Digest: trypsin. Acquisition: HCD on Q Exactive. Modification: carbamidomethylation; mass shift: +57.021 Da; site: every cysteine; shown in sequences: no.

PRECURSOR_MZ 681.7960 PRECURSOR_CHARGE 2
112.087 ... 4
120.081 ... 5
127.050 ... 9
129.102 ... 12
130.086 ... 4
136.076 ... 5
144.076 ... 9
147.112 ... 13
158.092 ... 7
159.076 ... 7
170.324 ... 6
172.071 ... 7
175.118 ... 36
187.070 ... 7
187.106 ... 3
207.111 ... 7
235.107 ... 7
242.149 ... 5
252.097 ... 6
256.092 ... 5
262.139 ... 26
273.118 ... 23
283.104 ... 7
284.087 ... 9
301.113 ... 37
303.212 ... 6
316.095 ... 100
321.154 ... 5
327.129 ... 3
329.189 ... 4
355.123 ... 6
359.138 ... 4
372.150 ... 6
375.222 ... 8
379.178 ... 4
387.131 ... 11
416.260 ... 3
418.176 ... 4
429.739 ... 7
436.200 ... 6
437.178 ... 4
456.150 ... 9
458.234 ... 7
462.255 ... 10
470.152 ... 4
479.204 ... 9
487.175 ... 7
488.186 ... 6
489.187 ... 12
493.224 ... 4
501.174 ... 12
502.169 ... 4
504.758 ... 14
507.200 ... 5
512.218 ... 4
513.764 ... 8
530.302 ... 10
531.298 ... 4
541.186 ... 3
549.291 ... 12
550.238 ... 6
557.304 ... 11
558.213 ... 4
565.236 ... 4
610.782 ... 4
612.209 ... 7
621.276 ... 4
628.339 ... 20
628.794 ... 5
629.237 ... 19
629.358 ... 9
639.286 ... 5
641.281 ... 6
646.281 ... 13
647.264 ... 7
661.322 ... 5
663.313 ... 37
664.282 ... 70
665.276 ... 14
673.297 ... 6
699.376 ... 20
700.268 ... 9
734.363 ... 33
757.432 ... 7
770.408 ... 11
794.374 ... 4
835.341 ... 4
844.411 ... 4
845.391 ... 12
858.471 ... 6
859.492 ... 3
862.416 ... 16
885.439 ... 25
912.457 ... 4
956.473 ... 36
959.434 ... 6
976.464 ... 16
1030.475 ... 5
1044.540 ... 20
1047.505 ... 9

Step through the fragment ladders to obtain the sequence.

Neutral mass 1361.577 Da (precursor m/z 681.7960, 2+).

We read the y series from the C-terminus, starting from water plus a proton (19.018):
y1 147.112: +128.094 = K
y2 262.139: +115.027 = D
y3 375.222: +113.083 = L/I
y4 462.255: +87.033 = S
y5 549.291: +87.036 = S
y7 734.363: +185.072 = possibly A + N, or G + Q
y8 862.416: +128.053 = Q
y9 976.464: +114.048 = N
y10 1047.505: +71.041 = A
End of the y ladder to MH+: 315.08 = a stretch that the mass alone does not identify

Stepping through the b ions from the N-terminus, beginning from a proton (1.007):
b? 316.095: +315.088 = a stretch that the mass alone does not identify
b? 387.131: +71.036 = A
b? 501.174: +114.043 = N
b? 629.237: +128.063 = Q
b? 700.268: +71.031 = A

The complement of y 549.291 lies 114.03 from b 700.268: N

These singly charged ions give only part of the sequence: [315.088]ANQANSSLDK. Leu and Ile weigh the same, so both are written L.

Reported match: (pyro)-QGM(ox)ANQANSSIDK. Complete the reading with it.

The gap of 315.088 is (pyro)-QGM(ox), calculated 315.089.
The whole peptide comes to 1361.588 Da, against 1361.577 measured.

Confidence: probable
Identified fragments: 129.102 (y1-H2O), 130.086 (y1-NH3), 147.112 (y1), 252.097 (b3-CH4SO), 262.139 (y2), 273.118 (ANS internal), 316.095 (b3), 359.138 (a4), 375.222 (y3), 387.131 (b4), 437.178 (b5-CH4SO), 462.255 (y4), 501.174 (b5), 549.291 (y5), 565.236 (b6-CH4SO), 612.209 (b6-NH3), 629.237 (b6), 700.268 (b7), 734.363 (y7), 844.411 (y8-H2O), 845.391 (y8-NH3), 862.416 (y8), 959.434 (y9-NH3), 976.464 (y9), 1030.475 (y10-NH3), 1047.505 (y10)